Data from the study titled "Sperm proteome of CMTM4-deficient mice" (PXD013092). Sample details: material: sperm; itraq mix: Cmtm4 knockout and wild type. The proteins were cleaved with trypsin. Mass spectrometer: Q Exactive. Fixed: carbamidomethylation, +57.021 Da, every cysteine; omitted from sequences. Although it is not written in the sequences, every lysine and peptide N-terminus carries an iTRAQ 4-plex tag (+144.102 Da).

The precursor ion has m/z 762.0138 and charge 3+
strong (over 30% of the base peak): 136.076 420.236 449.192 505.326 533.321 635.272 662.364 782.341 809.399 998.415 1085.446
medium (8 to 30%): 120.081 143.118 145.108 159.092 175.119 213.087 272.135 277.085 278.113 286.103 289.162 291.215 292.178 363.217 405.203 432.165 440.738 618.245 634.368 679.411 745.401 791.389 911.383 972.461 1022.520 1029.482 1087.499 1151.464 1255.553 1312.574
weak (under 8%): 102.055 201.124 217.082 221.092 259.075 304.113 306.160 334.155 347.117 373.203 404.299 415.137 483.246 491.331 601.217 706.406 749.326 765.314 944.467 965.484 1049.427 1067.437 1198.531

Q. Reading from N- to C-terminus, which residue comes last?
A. Arginine, written R.

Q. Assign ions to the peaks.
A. y1 +R at 175.119 | y2 +N at 289.162 | y3 +C at 449.192 | y4 +W at 635.272 | y5 +F at 782.341 | y6 +E at 911.383 | y7 +S at 998.415 | y8 +S at 1085.446 | y9 +L at 1198.531 | y10 +G at 1255.553 | y11 +G at 1312.574 | b1 +F at 292.178 | b2 +A at 363.217 | b3 +G at 420.236 | b4 +L at 533.321 | b5 +E at 662.364 | b6 +M(+15.99) at 809.399 | b7 +Y at 972.461 | b8 +G at 1029.482 | y2-NH3 at 272.135 | y3-NH3 at 432.165 | y4-NH3 at 618.245 | y5-NH3 at 765.314 | y8-H2O at 1067.437 | b6-CH4SO at 745.401 | b6-H2O at 791.389 | b8-CH4SO at 965.484 | a4 at 505.326 | a5 at 634.368 | a7 at 944.467 | int. LS at 201.124 | int. SE at 217.082 | int. YG at 221.092 | int. EM(+15.99)-H2O at 259.075 | int. EM(+15.99) at 277.085 | int. YGG at 278.113 | int. SSE-H2O at 286.103 | int. SSE at 304.113 | int. FW-CO at 306.160 | int. FW at 334.155 | int. WC at 347.117 | imm. E at 102.055 | imm. F at 120.081 | imm. Y at 136.076 | imm. W at 159.092 | cleaved tag at 145.108

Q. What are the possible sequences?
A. FAGLEM(+15.99)YGGLSSEFWCNR - firm, 99%